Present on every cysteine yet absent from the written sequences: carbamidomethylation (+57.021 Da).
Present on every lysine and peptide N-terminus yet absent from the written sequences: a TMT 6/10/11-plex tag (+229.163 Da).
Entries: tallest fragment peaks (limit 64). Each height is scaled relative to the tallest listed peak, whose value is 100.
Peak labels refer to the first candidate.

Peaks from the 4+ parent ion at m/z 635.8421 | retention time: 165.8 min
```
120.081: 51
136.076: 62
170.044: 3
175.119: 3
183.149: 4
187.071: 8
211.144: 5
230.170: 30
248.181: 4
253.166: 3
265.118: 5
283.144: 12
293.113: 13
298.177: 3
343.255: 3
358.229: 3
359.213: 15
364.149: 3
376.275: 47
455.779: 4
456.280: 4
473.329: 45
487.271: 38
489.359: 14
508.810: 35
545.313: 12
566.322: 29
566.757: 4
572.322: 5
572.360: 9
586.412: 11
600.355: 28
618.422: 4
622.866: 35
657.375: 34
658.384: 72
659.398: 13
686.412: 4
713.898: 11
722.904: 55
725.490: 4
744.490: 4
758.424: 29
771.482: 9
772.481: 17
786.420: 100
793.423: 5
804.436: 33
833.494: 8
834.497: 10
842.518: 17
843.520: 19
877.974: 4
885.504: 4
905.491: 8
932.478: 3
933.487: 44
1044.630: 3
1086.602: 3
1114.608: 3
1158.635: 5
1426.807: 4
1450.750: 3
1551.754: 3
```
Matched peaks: -
Best hit: unknown

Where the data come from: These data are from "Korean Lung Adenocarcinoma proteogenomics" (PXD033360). Source species: Homo sapiens. Sample conditions: material: lung tissue; clinical group: never-smoker lung adenocarcinoma without EGFR or ALK alteration; extract: tryptic peptides, high-pH reversed-phase fraction, global proteome; fraction: 12. The sample was digested using trypsin. Instrument: Q Exactive, HCD.